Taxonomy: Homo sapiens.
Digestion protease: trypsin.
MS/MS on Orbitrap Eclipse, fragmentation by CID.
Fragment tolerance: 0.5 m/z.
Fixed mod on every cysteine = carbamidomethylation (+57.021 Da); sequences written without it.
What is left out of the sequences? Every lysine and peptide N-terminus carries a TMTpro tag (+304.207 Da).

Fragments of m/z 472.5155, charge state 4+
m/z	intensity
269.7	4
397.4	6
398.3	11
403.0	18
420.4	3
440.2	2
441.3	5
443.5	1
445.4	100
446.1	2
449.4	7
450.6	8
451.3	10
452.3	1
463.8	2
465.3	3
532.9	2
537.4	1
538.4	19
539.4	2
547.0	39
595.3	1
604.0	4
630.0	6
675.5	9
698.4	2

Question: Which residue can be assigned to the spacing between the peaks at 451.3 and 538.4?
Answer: It works out to 87.1, which fits serine (S) (residue mass 87.0).

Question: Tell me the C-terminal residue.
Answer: K (lysine).

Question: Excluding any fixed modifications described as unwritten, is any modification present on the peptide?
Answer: No.

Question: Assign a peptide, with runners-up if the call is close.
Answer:
1) VHLFQYPCSK (almost certain)

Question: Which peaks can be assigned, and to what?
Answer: 269.7: y2(2+), 398.3: y4(2+), 451.3: y1, 452.3: y1 M+1, 465.3: b5(2+), 538.4: y2, 539.4: y2 M+1, 547.0: b6(2+), 675.5: b8(2+)

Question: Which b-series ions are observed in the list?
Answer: b5, b6 and b8.

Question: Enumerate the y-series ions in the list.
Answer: y1, y2 and y4.

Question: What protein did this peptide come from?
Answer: Echinoderm microtubule-associated protein-like 4 (EML4, Q9HC35), residues 813 to 822.

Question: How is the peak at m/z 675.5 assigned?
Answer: Ion: b8(2+). m/z: 675.5. Corresponds to the first 8 residues (VHLFQYPC), charge 2+.